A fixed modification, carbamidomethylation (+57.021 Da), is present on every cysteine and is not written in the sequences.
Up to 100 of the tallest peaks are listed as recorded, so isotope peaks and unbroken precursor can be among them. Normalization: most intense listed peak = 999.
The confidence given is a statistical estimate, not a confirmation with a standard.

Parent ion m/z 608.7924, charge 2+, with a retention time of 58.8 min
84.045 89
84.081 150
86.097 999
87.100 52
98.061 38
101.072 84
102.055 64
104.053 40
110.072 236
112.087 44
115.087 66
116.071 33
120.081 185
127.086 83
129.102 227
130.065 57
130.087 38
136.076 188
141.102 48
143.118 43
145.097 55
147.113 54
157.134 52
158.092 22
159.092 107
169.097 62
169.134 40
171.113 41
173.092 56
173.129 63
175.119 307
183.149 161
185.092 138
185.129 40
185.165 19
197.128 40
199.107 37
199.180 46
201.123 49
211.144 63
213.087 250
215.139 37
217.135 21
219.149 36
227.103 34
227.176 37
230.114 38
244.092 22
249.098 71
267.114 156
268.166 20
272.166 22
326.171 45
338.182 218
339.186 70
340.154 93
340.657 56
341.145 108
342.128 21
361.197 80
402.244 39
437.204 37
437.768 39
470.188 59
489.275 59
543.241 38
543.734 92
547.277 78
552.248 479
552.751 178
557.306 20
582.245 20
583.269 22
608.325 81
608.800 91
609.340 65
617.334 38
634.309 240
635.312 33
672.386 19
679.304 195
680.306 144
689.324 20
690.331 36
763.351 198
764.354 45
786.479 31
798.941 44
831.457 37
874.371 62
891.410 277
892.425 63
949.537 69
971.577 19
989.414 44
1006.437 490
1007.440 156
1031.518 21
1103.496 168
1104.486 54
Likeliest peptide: LPDQESWWR - 0.99
Modified residues: none
Calculated monoisotopic mass: 1215.5673 Da
Taxon: Myxococcus xanthus
Neutral mass: 1215.570 Da
Order taken from the database: none
Interpreted peaks: y1 at 175.119, y2 at 361.197, y3 at 547.277, y4 at 634.309, y5 at 763.351, y6 at 891.410, y7 at 1006.437, y8 at 1103.496, y8++ at 552.248, b2 at 211.144, b3 at 326.171, b5 at 583.269, y1-NH3 at 158.092, y7-NH3 at 989.414, y8-H2O++ at 543.241, y8-NH3++ at 543.734, b4-NH3 at 437.204, a2 at 183.149, internal-PD-CO at 185.092, internal-PD at 213.087, internal-DQ at 244.092, internal-PDQ at 341.145, internal-PDQE at 470.188, imm(E-H2O) at 84.045, imm(L/I) at 86.097, imm(Q) at 101.072, imm(E) at 102.055, imm(R-NH3) at 112.087, imm(W) at 159.092, imm(L/I) 13C at 87.100, y8++ 13C at 552.751, y4 13C at 635.312, y5 13C at 764.354, y7 13C at 1007.440

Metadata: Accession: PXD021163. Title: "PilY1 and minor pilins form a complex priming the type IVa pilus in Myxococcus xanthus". The sample was prepared from Myxococcus xanthus DK 1622. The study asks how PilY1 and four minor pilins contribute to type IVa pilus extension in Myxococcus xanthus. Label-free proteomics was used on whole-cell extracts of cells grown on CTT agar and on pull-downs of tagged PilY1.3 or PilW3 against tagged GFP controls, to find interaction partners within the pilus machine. Conditions of this sample: strain: DK1622 derivative. The peptides come from proteins digested with trypsin. Acquired on Q Exactive.